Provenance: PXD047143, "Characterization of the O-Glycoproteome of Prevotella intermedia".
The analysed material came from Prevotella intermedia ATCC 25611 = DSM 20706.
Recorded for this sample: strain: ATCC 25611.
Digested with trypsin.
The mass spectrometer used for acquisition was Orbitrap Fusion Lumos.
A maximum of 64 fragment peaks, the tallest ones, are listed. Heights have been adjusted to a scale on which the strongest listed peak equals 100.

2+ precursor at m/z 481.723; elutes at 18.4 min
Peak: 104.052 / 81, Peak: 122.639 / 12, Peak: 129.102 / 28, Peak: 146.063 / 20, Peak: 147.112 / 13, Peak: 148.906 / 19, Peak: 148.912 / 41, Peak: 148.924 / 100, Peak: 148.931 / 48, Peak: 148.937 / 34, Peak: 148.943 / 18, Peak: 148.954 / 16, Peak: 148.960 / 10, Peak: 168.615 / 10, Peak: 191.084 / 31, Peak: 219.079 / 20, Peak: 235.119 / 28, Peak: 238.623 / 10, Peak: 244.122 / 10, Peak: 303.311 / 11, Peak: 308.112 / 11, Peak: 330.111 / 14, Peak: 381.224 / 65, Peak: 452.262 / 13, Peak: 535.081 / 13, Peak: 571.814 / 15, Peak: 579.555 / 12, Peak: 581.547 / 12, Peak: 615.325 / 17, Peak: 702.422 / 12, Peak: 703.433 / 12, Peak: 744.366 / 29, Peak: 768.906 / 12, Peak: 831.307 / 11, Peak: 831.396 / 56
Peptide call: MSEYAPHK - 99%
Mods: none
Formula: C42H63N11O13S
Monoisotopic mass: 961.4328 Da
Backbone bonds with an ion: 6 of 7
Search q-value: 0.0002
Specificity: one end was not made by the enzyme
What each peak is:
104.052  Imm-M
129.102  y1-H2O
147.112  y1
191.084  a2
219.079  b2
330.111  b3-H2O
381.224  y3
452.262  y4
615.325  y5
744.366  y6
831.396  y7